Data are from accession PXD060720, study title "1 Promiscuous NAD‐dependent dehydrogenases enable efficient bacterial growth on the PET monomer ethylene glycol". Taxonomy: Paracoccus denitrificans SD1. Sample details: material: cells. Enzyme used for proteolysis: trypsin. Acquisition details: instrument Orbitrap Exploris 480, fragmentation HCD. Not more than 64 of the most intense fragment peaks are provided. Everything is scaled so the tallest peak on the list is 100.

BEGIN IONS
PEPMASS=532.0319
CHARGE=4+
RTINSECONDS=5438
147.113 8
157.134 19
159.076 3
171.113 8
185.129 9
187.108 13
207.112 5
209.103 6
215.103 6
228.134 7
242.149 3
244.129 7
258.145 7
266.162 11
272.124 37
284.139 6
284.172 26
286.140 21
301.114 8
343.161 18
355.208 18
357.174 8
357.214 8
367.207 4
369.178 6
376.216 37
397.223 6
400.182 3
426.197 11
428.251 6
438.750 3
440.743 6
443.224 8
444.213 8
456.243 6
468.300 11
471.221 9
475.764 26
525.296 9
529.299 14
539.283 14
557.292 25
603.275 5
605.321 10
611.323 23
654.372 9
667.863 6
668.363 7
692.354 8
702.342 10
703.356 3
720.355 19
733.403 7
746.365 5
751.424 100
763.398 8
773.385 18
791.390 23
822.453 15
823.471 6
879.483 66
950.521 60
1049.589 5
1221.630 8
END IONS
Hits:
1. TGVEGLYAIGDVAGAPWLAHK (0.99)
Modified residues: none
Calculated mass: 2124.1004 Da
Share of listed intensity explained: 85%
From protein: Dihydrolipoyl dehydrogenase (Pden_0611, A1AZM9)
Location: 299-319
Precursor neutral mass: 2124.098 Da
Residues the ladder does not order: T1-G2, E4-G5, G10-D11, G14-A15, W17-L18
Assigned peaks: 147.113: y1; 157.134: int AI-CO; 159.076: b2; 171.113: int GL; 185.129: int AI; 187.108: int DV-CO; 209.103: int AH; 215.103: int DV; 228.134: int VAG; 242.149: int AIG; 258.145: b3; 266.162: y2-H2O; 272.124: int GDV; 284.139: int PW; 284.172: y2; 286.140: int GVE; 343.161: int GVEG; 355.208: y3; 357.174: int AIGD; 369.178: b4-H2O; 376.216: y6++; 397.223: int PWL; 426.197: b5-H2O; 444.213: b5; 475.764: y9++; 525.296: y10++; 529.299: a6; 539.283: b6-H2O; 557.292: b6; 605.321: int PWLAH; 611.323: y12++; 654.372: y5; 667.863: y13++; 668.363: y13++ isotope; 702.342: b7-H2O; 720.355: b7; 751.424: y6; 763.398: a8; 773.385: b8-H2O; 791.390: b8; 879.483: y8; 950.521: y9; 1049.589: y10; 1221.630: y12